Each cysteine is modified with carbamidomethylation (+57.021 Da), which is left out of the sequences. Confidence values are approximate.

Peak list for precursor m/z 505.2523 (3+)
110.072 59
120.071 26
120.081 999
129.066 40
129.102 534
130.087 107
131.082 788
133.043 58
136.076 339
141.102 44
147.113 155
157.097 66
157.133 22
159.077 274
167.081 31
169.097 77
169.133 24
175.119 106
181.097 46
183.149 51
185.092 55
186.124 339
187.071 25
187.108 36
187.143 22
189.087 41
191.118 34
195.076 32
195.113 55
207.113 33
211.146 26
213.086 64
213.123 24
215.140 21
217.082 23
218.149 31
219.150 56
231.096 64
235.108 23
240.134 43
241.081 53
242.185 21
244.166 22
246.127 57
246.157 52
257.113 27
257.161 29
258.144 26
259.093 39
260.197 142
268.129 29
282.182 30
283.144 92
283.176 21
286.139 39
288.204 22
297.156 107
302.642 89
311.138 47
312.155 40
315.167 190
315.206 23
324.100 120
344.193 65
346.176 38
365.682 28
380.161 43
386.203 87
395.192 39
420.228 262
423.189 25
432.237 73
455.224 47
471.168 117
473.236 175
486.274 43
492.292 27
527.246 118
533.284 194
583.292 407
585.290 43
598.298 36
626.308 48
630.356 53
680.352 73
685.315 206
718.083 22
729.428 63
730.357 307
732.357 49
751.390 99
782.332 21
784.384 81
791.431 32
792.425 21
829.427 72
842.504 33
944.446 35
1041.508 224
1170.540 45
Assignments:
147.113 → y(1)
260.197 → y(2)
420.228 → y(3)
583.292 → y(4)
730.357 → y(5)
365.682 → y(5)^2
829.427 → y(6)
1041.508 → y(8)
1170.540 → y(9)
159.077 → b(2)
344.193 → b(4)
473.236 → b(5)
685.315 → b(7)
784.384 → b(8)
129.102 → y(1)-H2O
130.087 → y(1)-NH3
242.185 → y(2)-H2O
455.224 → b(5)-H2O
131.082 → a(2)
129.066 → int. AG
185.092 → int. PD-CO
186.124 → int. GK
213.086 → int. PD
240.134 → int. KE-H2O
257.161 → int. AGK
258.144 → int. KE
283.144 → int. FY-CO
297.156 → int. GKE-H2O
311.138 → int. FY
312.155 → int. PDV
315.167 → int. GKE
324.100 → int. YC
386.203 → int. AGKE
471.168 → int. FYC
120.081 → imm(F)
133.043 → imm(C(cam))
136.076 → imm(Y)
Best match: SAGKEPDVFYCLK
How sure: near certain
Error: +4.5 ppm; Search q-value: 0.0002; Observed mass: 1512.735 Da; Residues whose order the peaks leave open: S1-A2, G3-K4, P6-D7

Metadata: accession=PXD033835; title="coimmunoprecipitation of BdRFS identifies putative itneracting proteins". Organism of origin: Brachypodium distachyon. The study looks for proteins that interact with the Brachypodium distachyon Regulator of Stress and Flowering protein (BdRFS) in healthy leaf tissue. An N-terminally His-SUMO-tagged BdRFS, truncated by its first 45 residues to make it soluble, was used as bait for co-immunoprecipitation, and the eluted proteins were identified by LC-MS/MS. Experimental condition: material: leaf; health: healthy; extract: co-immunoprecipitation eluate, in-gel trypsin digest. The sample was digested using trypsin. Acquisition details: instrument Q Exactive HF, fragmentation HCD.